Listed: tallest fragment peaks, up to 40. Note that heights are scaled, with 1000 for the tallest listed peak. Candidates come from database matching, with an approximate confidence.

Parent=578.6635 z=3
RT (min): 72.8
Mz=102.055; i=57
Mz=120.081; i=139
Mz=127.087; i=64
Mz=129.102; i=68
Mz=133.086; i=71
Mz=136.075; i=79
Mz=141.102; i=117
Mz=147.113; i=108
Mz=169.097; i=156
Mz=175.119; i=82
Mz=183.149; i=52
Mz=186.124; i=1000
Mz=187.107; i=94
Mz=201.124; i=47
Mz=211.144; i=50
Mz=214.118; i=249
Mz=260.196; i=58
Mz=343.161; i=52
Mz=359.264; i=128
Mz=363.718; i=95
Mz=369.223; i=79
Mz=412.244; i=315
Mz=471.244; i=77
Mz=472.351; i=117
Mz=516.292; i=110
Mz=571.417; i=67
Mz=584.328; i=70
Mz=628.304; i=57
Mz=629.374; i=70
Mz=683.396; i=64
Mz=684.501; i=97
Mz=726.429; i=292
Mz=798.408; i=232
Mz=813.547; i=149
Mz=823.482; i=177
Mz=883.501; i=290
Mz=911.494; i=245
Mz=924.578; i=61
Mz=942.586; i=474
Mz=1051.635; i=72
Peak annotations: 175.119: y1 +R, 369.223: y3 +PP, 516.292: y4 +F, 629.374: y5 +L, 726.429: y6 +P, 363.718: y6++, 823.482: y7 +P, 412.244: y7++, 628.304: b5, 798.408: b7 +LG, 911.494: b8 +L, 127.087: b2-NH3++, 883.501: a8, 102.055: E immonium, 120.081: F immonium
Hits:
* LRNEDLGLPPLFPPR [0.99]
Modifications: none | Chemical formula: C80H128N22O21 | Monoisotopic mass: 1732.9624 Da | Precursor error: +3.6 ppm | Share of listed intensity explained: 39% | Bonds covered: 8 of 14 | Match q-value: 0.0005 | Protein match: Thyroglobulin (TG, P01266) | Observed mass: 1732.969 Da | Order taken from the database: L1-D5, L6-G7

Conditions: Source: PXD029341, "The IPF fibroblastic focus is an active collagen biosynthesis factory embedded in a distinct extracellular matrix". The sample was prepared from Homo sapiens. Conditions of this sample: material: lung tissue, laser capture microdissected; clinical group: non-fibrotic control. Protease: trypsin. The mass spectrometer used was Q Exactive HF, with HCD as the fragmentation method.